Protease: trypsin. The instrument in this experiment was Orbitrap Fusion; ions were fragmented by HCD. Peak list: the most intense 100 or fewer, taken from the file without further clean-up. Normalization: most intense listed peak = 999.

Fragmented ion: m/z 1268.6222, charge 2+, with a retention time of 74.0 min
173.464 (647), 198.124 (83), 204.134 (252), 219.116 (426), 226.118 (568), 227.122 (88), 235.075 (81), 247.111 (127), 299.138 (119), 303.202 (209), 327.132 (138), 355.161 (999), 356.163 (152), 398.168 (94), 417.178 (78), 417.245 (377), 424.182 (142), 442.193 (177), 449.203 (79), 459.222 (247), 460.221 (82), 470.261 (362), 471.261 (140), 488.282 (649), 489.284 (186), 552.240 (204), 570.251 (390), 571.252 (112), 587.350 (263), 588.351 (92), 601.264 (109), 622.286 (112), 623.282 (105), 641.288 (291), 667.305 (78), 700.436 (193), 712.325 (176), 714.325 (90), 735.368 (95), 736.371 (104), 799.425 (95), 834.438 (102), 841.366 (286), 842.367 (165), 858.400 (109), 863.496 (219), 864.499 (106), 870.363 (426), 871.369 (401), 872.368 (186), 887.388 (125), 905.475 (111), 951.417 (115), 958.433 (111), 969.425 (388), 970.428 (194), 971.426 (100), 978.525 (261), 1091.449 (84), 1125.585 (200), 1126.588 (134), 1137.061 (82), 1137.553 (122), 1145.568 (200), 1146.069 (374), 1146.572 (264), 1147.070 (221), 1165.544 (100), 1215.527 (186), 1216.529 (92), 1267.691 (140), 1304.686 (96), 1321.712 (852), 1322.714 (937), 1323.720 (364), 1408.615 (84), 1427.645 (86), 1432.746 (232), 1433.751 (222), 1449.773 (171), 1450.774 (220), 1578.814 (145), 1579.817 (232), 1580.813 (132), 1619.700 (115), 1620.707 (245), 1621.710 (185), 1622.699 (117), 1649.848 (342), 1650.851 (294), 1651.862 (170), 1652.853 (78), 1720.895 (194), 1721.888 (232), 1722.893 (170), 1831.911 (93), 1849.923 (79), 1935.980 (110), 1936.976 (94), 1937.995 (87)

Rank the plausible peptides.
MVPQESQSAEQPVFDYLVANVGK
Assignment confidence: 99%
Other possibilities: none close

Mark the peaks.
| m/z | ion |
|---|---|
| 204.13 | y2 +GK |
| 303.20 | y3 +V |
| 417.25 | y4 +N |
| 488.28 | y5 +A |
| 587.35 | y6 +V |
| 700.44 | y7 +L |
| 863.50 | y8 +Y |
| 978.53 | y9 +D |
| 1125.59 | y10 +F |
| 1321.71 | y12 +PV |
| 1449.77 | y13 +Q |
| 1578.81 | y14 +E |
| 1649.85 | y15 +A |
| 887.39 | b8 |
| 958.43 | b9 +A |
| 1215.53 | b11 +EQ |
| 1304.69 | y12-NH3 |
| 1432.75 | y13-NH3 |
| 870.36 | b8-NH3 |
| 355.16 | int. PQE |
| 442.19 | int. PQES |
| 459.22 | int. PVFD |
| 570.25 | int. PQESQ |
| 622.29 | int. PVFDY |
| 735.37 | int. PVFDYL |
| 356.16 | int. PQE isotope |
| 460.22 | int. PVFD isotope |
| 489.28 | y5 isotope |
| 571.25 | int. PQESQ isotope |
| 588.35 | y6 isotope |
| 864.50 | y8 isotope |
| 871.37 | b8-NH3 isotope |
| 872.37 | b8-NH3 2nd isotope |
| 1126.59 | y10 isotope |
| 1216.53 | b11 isotope |
| 1322.71 | y12 isotope |
| 1323.72 | y12 2nd isotope |
| 1433.75 | y13-NH3 isotope |
| 1450.77 | y13 isotope |
| 1579.82 | y14 isotope |
| 1580.81 | y14 2nd isotope |
| 1650.85 | y15 isotope |
| 1651.86 | y15 2nd isotope |
| 1652.85 | y15 3rd isotope |

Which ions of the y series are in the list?
y2, y3, y4, y5, y6, y7, y8, y9, y10, y12, y13, y14 and y15.

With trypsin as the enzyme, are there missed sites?
No missed cleavages.

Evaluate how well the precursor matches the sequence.
The computed m/z is 1268.6230; the error is therefore -0.7 ppm.

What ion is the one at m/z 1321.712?
The ion observed at m/z 1321.712 is y12. It represents the last 12 residues (PVFDYLVANVGK), charge 1+.